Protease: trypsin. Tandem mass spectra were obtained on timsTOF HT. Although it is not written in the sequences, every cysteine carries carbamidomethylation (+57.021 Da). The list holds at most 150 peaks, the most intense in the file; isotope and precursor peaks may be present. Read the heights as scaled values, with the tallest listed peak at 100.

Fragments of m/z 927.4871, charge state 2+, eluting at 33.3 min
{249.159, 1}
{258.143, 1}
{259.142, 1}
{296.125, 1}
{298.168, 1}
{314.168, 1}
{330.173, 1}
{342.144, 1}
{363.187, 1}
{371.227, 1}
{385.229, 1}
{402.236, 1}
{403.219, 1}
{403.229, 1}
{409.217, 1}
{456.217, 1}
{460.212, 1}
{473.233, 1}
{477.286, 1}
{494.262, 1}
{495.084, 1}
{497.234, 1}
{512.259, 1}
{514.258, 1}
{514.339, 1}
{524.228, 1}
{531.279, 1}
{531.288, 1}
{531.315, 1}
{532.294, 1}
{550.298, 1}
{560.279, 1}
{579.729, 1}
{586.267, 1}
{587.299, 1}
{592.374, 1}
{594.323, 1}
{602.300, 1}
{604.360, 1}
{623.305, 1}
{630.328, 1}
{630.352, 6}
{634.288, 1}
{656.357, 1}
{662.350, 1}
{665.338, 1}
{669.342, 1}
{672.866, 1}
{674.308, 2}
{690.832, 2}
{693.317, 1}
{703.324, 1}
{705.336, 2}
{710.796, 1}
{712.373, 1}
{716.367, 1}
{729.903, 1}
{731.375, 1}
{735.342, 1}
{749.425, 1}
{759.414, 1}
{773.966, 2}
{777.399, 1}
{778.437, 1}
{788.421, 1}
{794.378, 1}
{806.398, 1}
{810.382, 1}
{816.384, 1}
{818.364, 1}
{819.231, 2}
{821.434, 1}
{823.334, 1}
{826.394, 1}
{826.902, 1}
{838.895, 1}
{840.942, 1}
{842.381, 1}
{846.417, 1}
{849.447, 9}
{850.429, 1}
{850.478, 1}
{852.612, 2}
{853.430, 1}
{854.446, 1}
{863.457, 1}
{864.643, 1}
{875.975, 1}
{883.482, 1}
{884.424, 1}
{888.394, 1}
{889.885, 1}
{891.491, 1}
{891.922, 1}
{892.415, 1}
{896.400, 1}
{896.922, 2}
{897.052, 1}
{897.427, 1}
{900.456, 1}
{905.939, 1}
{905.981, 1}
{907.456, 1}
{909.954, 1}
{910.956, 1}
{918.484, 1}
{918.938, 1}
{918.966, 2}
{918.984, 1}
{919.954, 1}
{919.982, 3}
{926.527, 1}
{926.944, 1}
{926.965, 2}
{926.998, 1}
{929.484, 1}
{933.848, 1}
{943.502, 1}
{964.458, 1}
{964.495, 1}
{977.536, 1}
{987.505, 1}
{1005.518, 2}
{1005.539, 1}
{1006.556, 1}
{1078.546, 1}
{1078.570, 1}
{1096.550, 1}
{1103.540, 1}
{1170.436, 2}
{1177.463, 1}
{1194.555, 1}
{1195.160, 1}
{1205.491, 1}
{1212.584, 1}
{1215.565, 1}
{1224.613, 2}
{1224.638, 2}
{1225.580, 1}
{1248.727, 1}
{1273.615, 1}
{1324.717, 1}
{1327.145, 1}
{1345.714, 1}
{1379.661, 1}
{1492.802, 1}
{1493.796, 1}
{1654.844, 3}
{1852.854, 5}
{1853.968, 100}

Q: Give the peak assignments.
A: 363.187: y3 +SEK | 849.447: y7 | 964.458: y8 +D | 1224.638: y10 +FL | 662.350: y11^2+ +V | 1654.844: y14 +TTE | 402.236: b4 | 531.279: b5 +E | 630.352: b6 +V | 777.399: b7 +F | 1005.518: b9 +LD | 672.866: b12^2+ +PNK | 854.446: b15^2+ +FSE | 258.143: y2-18 | 514.258: b5-17 | 759.414: b7-18 | 987.505: b9-18 | 494.262: b9-18^2+ | 749.425: a7 | 977.536: a9 | 918.484: p-18^2+ | 918.966: p-17^2+ | 1853.968: p | 918.984: p-18^2+ M+1

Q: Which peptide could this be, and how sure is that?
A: AKTTEVFLDPNKFSEK, probability 0.99